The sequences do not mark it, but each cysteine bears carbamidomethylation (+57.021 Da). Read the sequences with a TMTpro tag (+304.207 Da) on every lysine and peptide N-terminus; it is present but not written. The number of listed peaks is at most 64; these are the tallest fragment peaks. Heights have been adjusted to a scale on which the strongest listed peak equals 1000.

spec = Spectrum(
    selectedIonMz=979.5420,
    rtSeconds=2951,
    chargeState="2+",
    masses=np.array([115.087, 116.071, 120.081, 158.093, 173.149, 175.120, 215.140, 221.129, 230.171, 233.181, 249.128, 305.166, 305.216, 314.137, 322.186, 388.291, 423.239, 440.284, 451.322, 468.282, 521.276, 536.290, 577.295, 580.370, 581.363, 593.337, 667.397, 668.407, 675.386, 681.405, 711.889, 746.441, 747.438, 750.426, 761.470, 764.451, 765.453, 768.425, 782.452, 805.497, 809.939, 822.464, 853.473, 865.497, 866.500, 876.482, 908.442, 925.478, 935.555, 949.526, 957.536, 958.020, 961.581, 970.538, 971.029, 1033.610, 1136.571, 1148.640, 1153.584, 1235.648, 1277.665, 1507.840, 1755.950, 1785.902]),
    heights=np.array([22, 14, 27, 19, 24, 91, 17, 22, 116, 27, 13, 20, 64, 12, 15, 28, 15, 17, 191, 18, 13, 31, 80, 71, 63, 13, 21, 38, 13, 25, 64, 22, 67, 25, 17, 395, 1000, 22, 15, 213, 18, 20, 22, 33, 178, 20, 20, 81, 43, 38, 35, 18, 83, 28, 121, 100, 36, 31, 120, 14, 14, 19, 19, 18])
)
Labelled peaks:
ion	m/z
Imm-F	120.081
y1-17	158.093
y1	175.120
y2-17	305.166
cleaved tag	305.216
y2	322.186
y3	423.239
a1	440.284
b1	468.282
b7^2+	577.295
y5	593.337
b3	681.405
b10^2+	711.889
b11^2+	768.425
y7	805.497
b12-18^2+	809.939
b5-17	908.442
b5	925.478
parent-18^2+	970.538
parent-17^2+	971.029
y9	1033.610
b7-17	1136.571
y10	1148.640
b7	1153.584
b8-17	1235.648
y11	1277.665
ID: YGREDLDVLGLTFR - almost certain, 99%
Mass error: +5.1 ppm
Bond coverage: 10 of 13
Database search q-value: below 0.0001
From protein: Beta-arrestin-1 (Arrb1, Q8BWG8)
Position in protein: 63-76
Organism: Mus musculus
Precursor neutral mass: 1957.069 Da
Stretches of unproven order: G2-R3, L6-D7, V8-L9

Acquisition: The sample comes from Mus musculus. Conditions of this sample: material: medial prefrontal cortex. For digestion, trypsin was used. Note that the instrument was Orbitrap Fusion Lumos.